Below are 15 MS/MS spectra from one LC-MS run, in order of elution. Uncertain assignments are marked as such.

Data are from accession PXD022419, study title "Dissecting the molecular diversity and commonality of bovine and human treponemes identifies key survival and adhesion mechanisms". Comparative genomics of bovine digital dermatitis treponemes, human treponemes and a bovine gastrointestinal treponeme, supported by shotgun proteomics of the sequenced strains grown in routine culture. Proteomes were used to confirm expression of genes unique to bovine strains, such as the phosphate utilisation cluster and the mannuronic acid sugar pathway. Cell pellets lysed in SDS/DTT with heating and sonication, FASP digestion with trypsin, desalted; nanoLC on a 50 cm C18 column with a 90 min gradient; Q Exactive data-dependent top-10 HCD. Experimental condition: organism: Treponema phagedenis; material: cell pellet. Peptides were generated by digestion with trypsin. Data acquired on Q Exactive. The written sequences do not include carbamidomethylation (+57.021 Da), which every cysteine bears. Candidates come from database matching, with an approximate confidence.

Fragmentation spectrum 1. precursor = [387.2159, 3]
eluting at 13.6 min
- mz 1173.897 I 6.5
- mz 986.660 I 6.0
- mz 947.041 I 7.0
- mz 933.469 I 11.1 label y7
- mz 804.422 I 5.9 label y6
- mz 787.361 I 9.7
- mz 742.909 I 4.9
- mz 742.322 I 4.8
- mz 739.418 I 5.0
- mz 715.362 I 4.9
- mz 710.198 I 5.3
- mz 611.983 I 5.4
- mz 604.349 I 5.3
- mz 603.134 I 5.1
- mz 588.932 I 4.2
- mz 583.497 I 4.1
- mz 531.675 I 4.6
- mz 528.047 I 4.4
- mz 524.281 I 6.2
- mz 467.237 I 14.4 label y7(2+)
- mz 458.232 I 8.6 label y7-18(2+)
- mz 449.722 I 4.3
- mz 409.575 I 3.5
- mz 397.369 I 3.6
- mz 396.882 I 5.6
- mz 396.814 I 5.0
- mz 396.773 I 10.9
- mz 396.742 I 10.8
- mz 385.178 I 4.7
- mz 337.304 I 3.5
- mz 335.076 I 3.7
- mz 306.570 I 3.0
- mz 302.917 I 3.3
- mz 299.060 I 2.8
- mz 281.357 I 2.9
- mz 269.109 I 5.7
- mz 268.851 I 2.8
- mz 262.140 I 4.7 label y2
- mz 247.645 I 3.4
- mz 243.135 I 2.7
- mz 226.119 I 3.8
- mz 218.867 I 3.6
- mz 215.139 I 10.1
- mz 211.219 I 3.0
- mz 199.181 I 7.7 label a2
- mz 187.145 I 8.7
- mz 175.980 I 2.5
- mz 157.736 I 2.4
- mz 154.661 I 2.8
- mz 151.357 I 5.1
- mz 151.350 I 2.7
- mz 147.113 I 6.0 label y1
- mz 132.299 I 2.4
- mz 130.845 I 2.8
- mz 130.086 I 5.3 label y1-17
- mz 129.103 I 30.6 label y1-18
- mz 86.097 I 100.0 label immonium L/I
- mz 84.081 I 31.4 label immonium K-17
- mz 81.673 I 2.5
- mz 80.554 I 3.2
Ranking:
* IIEEERKDK (75%)
Measured neutral mass: 1158.626 Da

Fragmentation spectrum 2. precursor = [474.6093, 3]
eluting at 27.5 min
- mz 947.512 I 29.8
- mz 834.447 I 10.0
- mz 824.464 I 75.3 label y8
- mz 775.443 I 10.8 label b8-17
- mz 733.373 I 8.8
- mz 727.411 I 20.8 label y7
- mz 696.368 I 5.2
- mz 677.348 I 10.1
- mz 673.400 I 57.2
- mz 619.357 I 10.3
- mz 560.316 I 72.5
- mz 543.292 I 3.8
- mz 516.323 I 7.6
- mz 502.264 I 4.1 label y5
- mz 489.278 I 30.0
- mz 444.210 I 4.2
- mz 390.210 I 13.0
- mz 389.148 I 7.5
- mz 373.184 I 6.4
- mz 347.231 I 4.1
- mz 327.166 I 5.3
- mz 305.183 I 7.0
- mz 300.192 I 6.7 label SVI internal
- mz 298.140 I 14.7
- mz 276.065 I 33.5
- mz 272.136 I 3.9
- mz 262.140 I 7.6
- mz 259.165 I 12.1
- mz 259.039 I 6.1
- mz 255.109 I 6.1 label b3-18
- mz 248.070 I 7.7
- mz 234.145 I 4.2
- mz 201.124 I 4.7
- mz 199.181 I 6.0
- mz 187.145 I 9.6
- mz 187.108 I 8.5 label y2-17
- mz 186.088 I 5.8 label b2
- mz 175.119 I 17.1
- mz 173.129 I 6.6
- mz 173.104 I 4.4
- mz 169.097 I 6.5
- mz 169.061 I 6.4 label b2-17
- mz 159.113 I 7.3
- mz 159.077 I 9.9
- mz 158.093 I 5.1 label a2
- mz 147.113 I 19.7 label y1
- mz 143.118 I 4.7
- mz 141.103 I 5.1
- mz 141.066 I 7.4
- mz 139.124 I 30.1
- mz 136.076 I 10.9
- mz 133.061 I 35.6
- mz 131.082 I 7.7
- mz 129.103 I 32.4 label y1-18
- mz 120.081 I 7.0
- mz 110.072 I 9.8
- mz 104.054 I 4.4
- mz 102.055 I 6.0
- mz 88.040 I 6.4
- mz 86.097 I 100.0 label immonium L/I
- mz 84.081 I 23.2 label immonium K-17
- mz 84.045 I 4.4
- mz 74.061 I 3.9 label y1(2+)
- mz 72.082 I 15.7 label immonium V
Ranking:
* ANSVIIPPKNPSGK (75%)
Measured neutral mass: 1420.806 Da
Apparently also in the isolation window: DCLAVTNR (2+, m/z 474.73): 175.12: y1, 276.07: b2, 389.15: b3, 390.21: y3, 489.28: y4, 560.32: y5, 673.40: y6

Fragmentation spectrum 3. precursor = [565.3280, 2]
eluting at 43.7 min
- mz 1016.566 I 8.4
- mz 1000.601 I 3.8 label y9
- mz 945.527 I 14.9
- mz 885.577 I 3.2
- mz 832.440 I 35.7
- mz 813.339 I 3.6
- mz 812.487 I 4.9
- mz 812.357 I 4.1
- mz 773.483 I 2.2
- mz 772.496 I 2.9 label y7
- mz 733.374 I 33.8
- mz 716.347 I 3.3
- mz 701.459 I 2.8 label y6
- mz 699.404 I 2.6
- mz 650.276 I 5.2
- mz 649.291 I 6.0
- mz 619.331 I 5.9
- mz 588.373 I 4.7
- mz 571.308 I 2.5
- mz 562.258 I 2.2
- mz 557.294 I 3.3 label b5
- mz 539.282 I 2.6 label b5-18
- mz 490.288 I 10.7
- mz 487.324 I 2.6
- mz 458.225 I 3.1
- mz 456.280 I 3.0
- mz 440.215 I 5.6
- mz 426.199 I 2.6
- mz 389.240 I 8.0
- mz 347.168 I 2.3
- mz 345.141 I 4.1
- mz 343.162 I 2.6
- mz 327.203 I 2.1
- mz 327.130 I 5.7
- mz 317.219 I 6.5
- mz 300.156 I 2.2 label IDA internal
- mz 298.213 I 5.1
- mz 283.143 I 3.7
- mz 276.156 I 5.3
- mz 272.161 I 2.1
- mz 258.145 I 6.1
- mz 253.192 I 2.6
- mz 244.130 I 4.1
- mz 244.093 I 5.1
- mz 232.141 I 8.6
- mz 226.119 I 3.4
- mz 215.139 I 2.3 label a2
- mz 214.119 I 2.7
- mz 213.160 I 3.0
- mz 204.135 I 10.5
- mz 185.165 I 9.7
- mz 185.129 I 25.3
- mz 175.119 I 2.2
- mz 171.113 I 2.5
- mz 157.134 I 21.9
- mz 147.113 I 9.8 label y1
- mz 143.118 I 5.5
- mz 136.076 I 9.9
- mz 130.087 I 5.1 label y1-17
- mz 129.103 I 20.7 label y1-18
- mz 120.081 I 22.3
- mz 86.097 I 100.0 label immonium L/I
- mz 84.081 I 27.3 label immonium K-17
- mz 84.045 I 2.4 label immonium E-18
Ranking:
* EIDAKIEIAK (70%)
* IALELINESK (5%)
Another sequence also explains some of the peaks.
Measured neutral mass: 1128.641 Da

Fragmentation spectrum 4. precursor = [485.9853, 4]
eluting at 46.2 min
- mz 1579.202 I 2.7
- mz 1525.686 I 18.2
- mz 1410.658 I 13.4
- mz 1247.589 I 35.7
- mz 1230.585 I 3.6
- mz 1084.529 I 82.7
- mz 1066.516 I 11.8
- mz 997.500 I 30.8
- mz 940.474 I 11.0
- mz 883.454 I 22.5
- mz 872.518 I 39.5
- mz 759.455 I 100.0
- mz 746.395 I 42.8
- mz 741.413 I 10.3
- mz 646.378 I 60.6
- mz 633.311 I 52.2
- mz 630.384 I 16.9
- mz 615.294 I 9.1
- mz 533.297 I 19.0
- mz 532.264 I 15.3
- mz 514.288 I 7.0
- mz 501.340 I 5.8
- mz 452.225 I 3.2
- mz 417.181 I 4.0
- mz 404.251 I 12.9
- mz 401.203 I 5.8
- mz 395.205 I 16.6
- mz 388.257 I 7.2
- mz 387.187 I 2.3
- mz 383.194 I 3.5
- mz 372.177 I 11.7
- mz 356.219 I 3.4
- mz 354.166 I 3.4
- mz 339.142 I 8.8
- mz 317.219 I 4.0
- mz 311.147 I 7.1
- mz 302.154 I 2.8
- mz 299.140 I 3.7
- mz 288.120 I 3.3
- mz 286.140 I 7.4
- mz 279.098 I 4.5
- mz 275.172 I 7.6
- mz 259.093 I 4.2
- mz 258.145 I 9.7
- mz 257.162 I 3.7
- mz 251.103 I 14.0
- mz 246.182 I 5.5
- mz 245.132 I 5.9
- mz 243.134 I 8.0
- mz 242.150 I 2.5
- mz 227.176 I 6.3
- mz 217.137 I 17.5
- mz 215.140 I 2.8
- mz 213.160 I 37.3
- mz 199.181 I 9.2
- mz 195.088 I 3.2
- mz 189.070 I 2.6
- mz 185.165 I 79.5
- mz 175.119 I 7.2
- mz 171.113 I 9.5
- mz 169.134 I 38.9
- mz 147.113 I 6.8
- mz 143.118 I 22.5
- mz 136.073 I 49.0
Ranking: no peptide assigned
Measured neutral mass: 1939.912 Da
A peptide near this m/z would explain some peaks: LMGLDYYSGGHLTHGYR (4+, m/z 485.73): 175.12: y1, 245.13: b2, 302.15: b3, 395.21: y3, 532.26: y4, 633.31: y5, 746.40: y6, 883.45: y7, 940.47: y8, 997.50: y9, 1084.53: y10, 1247.59: y11, 1410.66: y12, 1525.69: y13

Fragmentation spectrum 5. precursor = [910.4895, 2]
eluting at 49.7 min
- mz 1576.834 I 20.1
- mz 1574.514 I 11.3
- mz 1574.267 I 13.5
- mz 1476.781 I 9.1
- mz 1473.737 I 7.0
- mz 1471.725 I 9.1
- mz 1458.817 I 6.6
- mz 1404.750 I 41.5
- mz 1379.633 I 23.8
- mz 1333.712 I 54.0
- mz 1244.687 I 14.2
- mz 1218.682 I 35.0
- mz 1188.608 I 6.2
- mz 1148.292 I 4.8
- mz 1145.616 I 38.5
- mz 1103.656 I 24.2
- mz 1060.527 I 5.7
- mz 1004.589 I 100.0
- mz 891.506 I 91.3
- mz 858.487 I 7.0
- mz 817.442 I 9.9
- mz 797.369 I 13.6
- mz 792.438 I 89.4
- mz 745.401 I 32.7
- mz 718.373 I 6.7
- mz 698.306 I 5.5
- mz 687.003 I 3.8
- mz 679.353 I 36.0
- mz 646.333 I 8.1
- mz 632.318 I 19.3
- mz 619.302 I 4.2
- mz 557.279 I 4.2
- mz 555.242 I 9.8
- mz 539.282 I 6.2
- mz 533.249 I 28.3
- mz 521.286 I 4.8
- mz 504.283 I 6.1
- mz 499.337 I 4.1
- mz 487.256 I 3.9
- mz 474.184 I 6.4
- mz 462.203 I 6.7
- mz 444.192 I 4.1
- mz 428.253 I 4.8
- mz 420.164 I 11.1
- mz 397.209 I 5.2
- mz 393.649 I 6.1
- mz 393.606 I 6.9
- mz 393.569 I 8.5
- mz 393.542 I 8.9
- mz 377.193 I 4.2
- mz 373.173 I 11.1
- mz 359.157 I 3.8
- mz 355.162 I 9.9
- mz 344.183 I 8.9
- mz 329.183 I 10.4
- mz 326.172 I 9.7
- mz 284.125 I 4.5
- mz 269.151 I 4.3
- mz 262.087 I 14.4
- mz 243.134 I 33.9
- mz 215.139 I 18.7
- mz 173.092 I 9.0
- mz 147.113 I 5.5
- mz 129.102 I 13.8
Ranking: no reliable match
Measured neutral mass: 1818.964 Da
A peptide near this m/z would explain some peaks: TCVTLVTQVVVDKNDK (2+, m/z 909.99): 147.11: y1, 262.09: b2, 462.20: b4, 619.30: y5, 718.37: y6, 817.44: y7, 1145.62: y10, 1244.69: y11, 1458.82: y13

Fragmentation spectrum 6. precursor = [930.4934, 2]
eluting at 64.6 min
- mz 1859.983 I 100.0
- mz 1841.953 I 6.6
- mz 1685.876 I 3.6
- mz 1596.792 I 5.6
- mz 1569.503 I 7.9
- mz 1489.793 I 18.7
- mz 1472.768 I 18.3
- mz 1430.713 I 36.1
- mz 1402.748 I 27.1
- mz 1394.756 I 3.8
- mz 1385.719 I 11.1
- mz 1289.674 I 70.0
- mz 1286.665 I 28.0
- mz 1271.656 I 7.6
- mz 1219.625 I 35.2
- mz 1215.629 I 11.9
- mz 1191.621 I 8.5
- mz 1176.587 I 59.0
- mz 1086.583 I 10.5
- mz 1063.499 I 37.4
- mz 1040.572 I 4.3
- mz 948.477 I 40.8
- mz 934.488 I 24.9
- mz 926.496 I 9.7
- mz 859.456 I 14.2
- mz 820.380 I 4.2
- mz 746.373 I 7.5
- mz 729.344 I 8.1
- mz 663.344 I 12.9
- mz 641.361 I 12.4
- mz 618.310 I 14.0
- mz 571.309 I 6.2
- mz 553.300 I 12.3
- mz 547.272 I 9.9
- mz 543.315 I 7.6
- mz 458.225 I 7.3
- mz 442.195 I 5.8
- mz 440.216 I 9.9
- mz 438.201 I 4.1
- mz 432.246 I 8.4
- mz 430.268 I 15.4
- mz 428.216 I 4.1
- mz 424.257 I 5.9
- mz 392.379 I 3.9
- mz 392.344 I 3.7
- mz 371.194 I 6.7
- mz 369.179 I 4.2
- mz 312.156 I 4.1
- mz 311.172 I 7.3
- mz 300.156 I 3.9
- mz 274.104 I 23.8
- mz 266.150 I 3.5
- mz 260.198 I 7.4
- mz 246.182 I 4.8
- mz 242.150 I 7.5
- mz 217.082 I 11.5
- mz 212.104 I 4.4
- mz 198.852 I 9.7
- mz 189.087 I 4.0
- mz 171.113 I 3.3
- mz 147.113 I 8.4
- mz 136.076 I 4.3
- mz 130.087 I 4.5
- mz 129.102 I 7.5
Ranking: no confident match
Measured neutral mass: 1858.972 Da

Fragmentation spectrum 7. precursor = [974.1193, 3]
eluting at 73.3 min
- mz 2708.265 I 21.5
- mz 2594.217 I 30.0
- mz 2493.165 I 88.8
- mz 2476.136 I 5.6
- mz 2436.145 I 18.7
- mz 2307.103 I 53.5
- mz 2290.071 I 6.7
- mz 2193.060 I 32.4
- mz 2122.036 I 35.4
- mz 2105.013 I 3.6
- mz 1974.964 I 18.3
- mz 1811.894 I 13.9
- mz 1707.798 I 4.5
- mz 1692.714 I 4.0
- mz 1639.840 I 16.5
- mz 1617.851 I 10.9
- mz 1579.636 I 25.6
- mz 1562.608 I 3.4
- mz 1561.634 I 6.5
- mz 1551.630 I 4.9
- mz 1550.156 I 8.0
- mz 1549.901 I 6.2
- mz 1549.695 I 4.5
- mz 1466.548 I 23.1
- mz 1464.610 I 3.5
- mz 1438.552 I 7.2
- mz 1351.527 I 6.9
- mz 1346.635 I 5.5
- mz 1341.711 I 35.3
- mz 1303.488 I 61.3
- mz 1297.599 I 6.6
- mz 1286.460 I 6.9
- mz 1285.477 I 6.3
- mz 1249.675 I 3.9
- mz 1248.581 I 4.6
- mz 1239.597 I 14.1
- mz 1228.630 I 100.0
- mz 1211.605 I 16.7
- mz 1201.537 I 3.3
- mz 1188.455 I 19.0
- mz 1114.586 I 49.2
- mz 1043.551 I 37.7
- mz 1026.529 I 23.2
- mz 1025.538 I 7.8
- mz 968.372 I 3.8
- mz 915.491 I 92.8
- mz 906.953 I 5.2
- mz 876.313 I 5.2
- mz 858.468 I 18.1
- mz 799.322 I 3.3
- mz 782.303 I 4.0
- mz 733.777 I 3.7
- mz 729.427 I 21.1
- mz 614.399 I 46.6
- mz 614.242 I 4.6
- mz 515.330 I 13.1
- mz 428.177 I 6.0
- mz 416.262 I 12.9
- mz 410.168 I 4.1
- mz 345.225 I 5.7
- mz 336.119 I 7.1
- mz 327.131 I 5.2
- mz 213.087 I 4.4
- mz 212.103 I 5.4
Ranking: no reliable match
Measured neutral mass: 2919.336 Da

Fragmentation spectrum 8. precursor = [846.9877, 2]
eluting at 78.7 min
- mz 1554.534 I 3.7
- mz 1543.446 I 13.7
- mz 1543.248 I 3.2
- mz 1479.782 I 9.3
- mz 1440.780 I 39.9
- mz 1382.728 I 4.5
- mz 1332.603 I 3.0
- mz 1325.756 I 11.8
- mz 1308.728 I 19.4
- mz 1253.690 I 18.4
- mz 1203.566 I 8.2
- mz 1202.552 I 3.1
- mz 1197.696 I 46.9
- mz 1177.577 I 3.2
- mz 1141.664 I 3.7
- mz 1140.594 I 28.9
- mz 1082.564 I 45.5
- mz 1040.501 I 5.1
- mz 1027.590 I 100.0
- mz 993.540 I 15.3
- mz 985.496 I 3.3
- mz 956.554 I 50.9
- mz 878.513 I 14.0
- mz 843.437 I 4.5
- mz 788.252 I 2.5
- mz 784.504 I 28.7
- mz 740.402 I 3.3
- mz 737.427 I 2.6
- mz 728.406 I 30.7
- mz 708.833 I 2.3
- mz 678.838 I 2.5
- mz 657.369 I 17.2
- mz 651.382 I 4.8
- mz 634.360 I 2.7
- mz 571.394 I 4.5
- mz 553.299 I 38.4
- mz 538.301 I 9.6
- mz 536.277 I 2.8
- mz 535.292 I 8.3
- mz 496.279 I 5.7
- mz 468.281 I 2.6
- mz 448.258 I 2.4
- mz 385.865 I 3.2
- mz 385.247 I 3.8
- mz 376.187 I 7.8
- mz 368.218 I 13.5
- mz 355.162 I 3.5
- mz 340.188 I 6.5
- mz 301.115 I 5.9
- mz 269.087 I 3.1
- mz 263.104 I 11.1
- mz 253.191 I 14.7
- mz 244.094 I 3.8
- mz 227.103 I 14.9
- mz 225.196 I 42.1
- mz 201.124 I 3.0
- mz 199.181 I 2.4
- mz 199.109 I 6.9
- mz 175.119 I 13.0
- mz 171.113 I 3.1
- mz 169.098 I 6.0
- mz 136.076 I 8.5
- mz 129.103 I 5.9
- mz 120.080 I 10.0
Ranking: not identified
Measured neutral mass: 1691.961 Da
A peptide near this m/z would explain some peaks: ITPEIFDNLLYLSR (2+, m/z 847.46): 175.12: y1, 538.30: y4, 651.38: y5, 878.51: y7, 993.54: y8, 1253.69: y10, 1382.73: y11, 1479.78: y12

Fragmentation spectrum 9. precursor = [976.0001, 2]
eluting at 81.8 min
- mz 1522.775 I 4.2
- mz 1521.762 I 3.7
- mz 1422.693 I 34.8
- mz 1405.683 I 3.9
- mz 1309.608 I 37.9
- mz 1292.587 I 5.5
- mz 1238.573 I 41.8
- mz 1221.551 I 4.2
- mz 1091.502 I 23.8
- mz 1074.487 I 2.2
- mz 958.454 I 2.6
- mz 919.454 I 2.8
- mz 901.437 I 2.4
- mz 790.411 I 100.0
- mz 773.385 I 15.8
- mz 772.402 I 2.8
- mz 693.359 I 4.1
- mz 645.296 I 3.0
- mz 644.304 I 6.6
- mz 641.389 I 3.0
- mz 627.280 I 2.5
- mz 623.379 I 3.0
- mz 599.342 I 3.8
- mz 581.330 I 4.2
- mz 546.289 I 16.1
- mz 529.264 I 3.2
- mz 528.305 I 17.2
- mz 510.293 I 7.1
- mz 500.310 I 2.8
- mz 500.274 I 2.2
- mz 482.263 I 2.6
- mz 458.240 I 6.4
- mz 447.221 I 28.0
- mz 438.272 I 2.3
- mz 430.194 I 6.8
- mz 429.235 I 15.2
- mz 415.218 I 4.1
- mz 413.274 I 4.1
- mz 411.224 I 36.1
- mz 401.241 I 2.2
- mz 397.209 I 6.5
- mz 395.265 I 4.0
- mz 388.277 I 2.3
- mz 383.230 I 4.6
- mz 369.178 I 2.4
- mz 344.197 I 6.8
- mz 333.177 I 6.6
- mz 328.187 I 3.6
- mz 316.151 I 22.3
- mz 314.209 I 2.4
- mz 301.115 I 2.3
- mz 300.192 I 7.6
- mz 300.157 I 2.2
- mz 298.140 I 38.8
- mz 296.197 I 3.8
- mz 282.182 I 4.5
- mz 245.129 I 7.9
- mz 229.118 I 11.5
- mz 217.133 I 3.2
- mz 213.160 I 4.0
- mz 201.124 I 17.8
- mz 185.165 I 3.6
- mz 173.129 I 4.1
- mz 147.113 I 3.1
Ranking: unknown
Measured neutral mass: 1949.986 Da

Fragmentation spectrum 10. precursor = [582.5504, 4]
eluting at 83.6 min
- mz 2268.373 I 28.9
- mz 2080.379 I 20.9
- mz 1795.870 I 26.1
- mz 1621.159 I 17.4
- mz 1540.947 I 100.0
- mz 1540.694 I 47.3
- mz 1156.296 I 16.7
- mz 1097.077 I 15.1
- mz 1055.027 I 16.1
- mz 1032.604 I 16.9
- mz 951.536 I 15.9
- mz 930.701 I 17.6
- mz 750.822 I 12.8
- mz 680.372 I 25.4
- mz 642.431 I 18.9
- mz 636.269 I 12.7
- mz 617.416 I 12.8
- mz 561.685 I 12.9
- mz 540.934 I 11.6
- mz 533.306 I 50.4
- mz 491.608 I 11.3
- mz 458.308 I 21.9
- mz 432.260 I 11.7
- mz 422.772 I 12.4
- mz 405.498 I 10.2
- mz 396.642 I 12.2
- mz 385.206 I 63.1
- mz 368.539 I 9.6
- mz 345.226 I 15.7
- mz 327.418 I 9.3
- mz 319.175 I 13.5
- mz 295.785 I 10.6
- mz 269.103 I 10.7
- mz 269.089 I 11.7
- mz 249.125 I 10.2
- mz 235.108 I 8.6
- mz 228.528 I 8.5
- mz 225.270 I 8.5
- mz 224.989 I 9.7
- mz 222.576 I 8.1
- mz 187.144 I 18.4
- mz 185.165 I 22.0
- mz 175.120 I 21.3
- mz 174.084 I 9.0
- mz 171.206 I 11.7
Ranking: no peptide assigned
Measured neutral mass: 2326.172 Da

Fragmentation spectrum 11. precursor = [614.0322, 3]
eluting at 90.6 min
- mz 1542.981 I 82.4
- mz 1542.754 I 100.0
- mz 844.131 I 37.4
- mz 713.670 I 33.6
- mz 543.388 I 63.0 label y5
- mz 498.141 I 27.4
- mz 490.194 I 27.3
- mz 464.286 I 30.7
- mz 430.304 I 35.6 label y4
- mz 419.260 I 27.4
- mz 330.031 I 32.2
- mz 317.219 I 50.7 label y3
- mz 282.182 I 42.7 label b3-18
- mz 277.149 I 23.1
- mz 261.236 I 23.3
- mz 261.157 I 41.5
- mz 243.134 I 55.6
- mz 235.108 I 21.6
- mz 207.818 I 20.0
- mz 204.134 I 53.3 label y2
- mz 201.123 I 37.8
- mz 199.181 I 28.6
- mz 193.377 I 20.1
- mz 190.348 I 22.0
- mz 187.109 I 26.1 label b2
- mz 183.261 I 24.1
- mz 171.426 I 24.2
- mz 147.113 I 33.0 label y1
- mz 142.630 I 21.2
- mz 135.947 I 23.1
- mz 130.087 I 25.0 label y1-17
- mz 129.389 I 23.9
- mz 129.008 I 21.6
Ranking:
* VSLLSLIEANQELLLGK (90%)
Calculated mass: 1839.0717 Da | Mass error: +1.7 ppm | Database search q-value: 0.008 | Measured neutral mass: 1839.075 Da

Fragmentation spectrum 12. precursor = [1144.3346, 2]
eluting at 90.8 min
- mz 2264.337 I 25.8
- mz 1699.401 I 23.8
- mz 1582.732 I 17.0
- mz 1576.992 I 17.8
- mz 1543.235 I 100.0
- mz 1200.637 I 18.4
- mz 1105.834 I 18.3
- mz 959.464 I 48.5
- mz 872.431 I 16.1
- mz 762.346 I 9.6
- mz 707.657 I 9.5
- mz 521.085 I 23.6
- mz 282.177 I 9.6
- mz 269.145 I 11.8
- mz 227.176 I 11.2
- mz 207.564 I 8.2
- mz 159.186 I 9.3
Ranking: no reliable match
Measured neutral mass: 2286.655 Da

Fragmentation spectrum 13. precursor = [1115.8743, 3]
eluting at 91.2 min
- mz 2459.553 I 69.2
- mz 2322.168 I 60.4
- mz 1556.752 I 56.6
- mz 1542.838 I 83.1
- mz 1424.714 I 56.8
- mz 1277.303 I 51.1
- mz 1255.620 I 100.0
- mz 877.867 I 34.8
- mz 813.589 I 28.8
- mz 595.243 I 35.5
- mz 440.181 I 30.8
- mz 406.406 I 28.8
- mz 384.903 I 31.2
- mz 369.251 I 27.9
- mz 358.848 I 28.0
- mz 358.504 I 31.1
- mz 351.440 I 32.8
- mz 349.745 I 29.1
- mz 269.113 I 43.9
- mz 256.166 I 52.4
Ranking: no peptide assigned
Measured neutral mass: 3344.601 Da

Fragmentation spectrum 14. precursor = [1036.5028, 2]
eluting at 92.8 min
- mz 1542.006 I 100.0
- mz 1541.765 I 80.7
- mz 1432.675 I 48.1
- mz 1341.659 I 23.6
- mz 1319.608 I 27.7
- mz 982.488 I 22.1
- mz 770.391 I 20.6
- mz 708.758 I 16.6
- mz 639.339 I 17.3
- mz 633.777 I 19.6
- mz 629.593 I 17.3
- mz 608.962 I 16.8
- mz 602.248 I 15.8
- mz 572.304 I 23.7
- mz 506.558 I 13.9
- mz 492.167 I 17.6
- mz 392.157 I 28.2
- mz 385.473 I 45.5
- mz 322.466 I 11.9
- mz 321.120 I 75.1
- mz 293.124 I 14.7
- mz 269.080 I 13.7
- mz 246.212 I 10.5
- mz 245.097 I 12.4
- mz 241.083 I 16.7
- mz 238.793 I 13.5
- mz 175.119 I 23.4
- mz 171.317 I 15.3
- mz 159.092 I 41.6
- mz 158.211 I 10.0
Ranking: unidentified
Measured neutral mass: 2070.991 Da

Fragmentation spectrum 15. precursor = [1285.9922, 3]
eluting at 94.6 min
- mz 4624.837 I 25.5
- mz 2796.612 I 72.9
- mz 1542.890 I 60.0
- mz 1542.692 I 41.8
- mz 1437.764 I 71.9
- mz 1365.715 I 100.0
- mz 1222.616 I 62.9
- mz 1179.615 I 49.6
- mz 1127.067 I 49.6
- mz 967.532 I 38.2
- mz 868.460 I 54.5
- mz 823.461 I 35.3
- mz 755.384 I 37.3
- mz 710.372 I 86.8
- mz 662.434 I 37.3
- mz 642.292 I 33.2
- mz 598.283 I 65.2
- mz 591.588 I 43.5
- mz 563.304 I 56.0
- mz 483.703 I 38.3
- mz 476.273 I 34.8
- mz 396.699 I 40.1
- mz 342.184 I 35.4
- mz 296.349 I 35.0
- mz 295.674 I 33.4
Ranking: unidentified
Measured neutral mass: 3854.955 Da